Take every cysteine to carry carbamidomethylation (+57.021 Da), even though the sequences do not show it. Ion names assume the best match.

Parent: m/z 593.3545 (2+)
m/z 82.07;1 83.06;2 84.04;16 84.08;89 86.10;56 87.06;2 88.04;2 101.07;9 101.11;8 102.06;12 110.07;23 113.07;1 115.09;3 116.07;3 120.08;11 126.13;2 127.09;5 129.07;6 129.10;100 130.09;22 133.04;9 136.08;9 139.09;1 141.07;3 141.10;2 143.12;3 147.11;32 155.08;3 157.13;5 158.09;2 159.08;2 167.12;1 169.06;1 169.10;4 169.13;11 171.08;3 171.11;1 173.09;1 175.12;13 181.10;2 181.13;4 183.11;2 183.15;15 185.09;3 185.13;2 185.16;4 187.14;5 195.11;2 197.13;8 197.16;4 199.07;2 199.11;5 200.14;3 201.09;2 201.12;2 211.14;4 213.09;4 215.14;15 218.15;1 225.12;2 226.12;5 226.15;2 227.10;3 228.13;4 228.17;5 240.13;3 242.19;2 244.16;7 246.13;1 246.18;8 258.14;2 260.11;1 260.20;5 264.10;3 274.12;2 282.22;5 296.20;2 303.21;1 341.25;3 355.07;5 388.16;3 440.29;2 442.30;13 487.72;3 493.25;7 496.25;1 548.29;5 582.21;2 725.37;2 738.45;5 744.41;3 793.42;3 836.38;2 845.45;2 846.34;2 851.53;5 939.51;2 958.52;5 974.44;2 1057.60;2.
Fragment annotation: none made
Peptide: no peptide assigned
Precursor neutral mass: 1184.694 Da

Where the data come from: Peptides were produced with trypsin as the protease.